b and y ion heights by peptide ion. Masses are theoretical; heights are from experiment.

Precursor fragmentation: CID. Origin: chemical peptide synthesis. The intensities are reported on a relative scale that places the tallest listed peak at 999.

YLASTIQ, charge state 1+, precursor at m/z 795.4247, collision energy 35
260.160 38 y2
277.155 90 b2
348.192 115 b3
361.208 51 y3
435.224 38 b4
448.240 179 y4
519.277 205 y5
536.271 282 b5
632.361 115 y6
649.356 999 b6

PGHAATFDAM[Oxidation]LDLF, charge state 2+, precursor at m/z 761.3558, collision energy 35
279.170 20 y2
363.178 20 b4
434.215 50 b5
507.281 20 y4
508.219 70 b10^2
535.262 40 b6
564.761 50 b11^2
622.274 999 b12^2
654.317 20 y5
678.816 260 b13^2
682.331 60 b7
725.354 40 y6
797.358 120 b8
868.395 60 b9
987.449 20 y8
1015.430 80 b10
1088.497 20 y9
1128.514 50 b11
1243.541 90 b12

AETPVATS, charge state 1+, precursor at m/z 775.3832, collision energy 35
302.135 20 b3
474.256 999 y5
498.256 230 b5
569.293 589 b6
575.304 280 y6
670.341 839 b7

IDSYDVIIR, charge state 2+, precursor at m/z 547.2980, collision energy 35
175.119 73 y1
229.118 309 b2
288.203 164 y2
316.150 73 b3
401.287 272 y3
433.243 164 y7^2
479.214 36 b4
500.355 145 y4
594.241 73 b5
615.382 418 y5
693.309 91 b6
778.446 182 y6
806.393 91 b7
865.478 999 y7
919.477 54 b8
980.505 145 y8

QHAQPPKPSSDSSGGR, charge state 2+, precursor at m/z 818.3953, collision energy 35
266.125 10 b2
337.162 110 b3
463.226 250 y5
465.220 100 b4
562.273 20 b5
586.289 150 y12^2
685.837 120 y14^2
752.317 30 y8
754.366 50 y15^2
787.421 30 b7
849.370 260 y9
884.474 20 b8
977.465 30 y10
1074.517 110 y11
1171.570 999 y12
1173.565 140 b11
1299.629 40 y13
1370.666 100 y14
1461.672 30 b15

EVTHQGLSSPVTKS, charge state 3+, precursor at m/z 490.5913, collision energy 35
234.145 28 y2
266.160 749 y5^2
309.676 278 y6^2
335.193 139 y3
353.193 222 y7^2
383.198 55 b7^2
409.735 28 y8^2
426.714 55 b8^2
434.261 111 y4
438.245 83 y9^2
467.225 139 b4
470.230 55 b9^2
531.314 999 y5
618.346 278 y6
621.328 139 y12^2
652.305 28 b6
682.862 83 b13^2
705.378 555 y7

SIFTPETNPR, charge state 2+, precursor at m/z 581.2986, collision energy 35
201.123 143 b2
272.172 61 y2
348.192 143 b3
357.182 326 y6^2
386.215 61 y3
407.706 41 y7^2
449.239 612 b4
481.241 816 y8^2
487.262 61 y4
537.783 204 y9^2
546.292 184 b5
675.335 20 b6
713.358 999 y6
776.383 41 b7
814.405 306 y7
890.425 61 b8
961.474 285 y8

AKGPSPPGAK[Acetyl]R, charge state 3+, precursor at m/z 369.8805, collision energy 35
129.084 100 b3^2
200.139 100 b2
208.634 10 y3^2
269.653 719 b6^2
285.672 170 y5^2
318.179 290 b7^2
334.198 849 y6^2
345.224 50 y2
346.690 60 b8^2
354.214 10 b4
377.714 20 y7^2
382.208 20 b9^2
416.262 60 y3
426.240 10 y8^2
441.246 440 b5
454.751 300 y9^2
467.261 20 b10^2
473.283 420 y4
518.799 50 y10^2
538.298 80 b6
570.336 999 y5
667.389 10 y6

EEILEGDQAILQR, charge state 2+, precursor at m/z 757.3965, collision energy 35
259.092 60 b2
303.178 140 y2
372.177 130 b3
416.262 919 y3
485.261 80 b4
515.270 20 y9^2
529.346 290 y4
571.812 120 y10^2
600.383 200 y5
614.303 180 b5
628.354 190 y11^2
671.325 30 b6
728.441 140 y6
786.352 50 b7
843.468 120 y7
900.490 999 y8
914.410 70 b8
985.447 160 b9
1029.532 569 y9
1098.531 480 b10
1142.616 270 y10
1211.615 120 b11
1255.700 30 y11
1339.674 90 b12

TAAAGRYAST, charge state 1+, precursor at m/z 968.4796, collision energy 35
315.166 20 b4
372.188 10 b5
528.289 320 b6
597.299 20 y5
654.321 50 y6
691.352 70 b7
725.358 70 y7
762.389 130 b8
796.395 90 y8
849.421 629 b9
867.432 999 y9

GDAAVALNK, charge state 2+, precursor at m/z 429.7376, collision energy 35
147.113 20 y1
173.056 70 b2
244.093 190 b3
261.156 150 y2
272.676 20 y5^2
315.130 370 b4
343.713 120 y7^2
374.240 230 y3
414.198 609 b5
445.277 959 y4
485.235 230 b6
544.345 999 y5
598.320 160 b7
615.382 290 y6
686.420 190 y7
712.362 50 b8

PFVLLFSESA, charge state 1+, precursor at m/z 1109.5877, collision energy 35
344.197 70 b3
457.281 210 b4
540.230 30 y5
570.365 450 b5
653.314 60 y6
717.433 999 b6
766.398 90 y7
804.465 430 b7
865.467 40 y8
933.508 809 b8
1020.540 909 b9

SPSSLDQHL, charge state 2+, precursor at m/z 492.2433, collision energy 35
185.092 380 b2
256.627 10 y4^2
269.161 130 y2
272.124 100 b3
313.169 80 y5^2
356.685 50 y6^2
359.156 80 b4
397.219 320 y3
400.201 400 y7^2
426.696 829 b8^2
448.727 999 y8^2
472.240 150 b5
512.246 649 y4
587.267 440 b6
625.330 579 y5
712.362 539 y6
715.326 60 b7
799.394 779 y7
852.385 70 b8
896.447 10 y8

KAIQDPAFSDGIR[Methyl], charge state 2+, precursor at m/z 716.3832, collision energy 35
302.219 20 y2
313.223 40 b3
327.184 10 b6^2
354.687 20 y6^2
359.240 250 y3
436.237 10 b8^2
438.732 20 y8^2
441.282 20 b4
474.267 30 y4
496.246 10 y9^2
556.309 410 b5
560.275 20 y10^2
561.299 50 y5
616.817 20 y11^2
622.320 20 b12^2
652.336 90 y12^2
653.362 30 b6
708.367 310 y6
724.399 10 b7
779.405 30 y7
871.467 30 b8
876.457 999 y8
958.499 20 b9
991.484 210 y9
1073.526 200 b10
1119.543 120 y10
1130.548 10 b11
1232.627 70 y11
1243.632 30 b12
1303.664 70 y12